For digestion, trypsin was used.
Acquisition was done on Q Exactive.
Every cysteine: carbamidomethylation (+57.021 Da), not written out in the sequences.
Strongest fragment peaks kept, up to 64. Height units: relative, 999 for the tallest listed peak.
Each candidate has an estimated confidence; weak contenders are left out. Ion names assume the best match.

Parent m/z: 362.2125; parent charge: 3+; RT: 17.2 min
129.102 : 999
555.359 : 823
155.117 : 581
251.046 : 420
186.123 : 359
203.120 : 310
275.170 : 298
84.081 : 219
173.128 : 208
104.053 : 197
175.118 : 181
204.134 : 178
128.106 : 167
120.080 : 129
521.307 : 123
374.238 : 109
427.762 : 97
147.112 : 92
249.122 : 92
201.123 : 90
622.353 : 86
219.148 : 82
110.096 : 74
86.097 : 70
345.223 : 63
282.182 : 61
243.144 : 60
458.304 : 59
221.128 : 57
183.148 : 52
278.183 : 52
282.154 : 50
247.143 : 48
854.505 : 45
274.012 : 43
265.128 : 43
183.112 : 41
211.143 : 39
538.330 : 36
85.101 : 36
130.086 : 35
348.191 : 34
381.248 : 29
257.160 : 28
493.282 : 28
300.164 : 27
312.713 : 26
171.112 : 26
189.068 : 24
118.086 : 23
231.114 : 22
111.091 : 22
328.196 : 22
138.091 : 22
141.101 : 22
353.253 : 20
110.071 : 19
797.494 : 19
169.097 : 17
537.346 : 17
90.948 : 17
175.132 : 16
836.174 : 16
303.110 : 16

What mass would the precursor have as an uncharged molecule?
Applying (m/z − 1.00728) × 3 yields 1083.616 Da.

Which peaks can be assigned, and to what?
| m/z | ion |
|---|---|
| 175.118 | y1 +R |
| 345.223 | y3 +AV |
| 458.304 | y4 +I |
| 555.359 | y5 +P |
| 278.183 | y5^2 |
| 797.494 | y8 +GGK |
| 427.762 | y9^2 +G |
| 493.282 | y10^2 +M |
| 231.114 | b2 +VM |
| 257.160 | y2-NH3 |
| 328.196 | y3-NH3 |
| 538.330 | y5-NH3 |
| 203.120 | a2 |
| 243.144 | int. GGK |
| 282.182 | int. PIA |
| 300.164 | int. GGGK |
| 303.110 | int. MGGG |
| 381.248 | int. PIAV |
| 84.081 | imm(K-NH3) |
| 86.097 | imm(L/I) |
| 104.053 | imm(M) |

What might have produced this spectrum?
  VMGGGKPIAVR, probability 0.99

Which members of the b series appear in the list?
b2.

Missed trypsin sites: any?
None present.

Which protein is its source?
Glycine--tRNA ligase beta subunit (glyS, A0A0K2GG37), residues 221 to 231.

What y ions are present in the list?
y1, y3, y4, y5, y8, y9 and y10.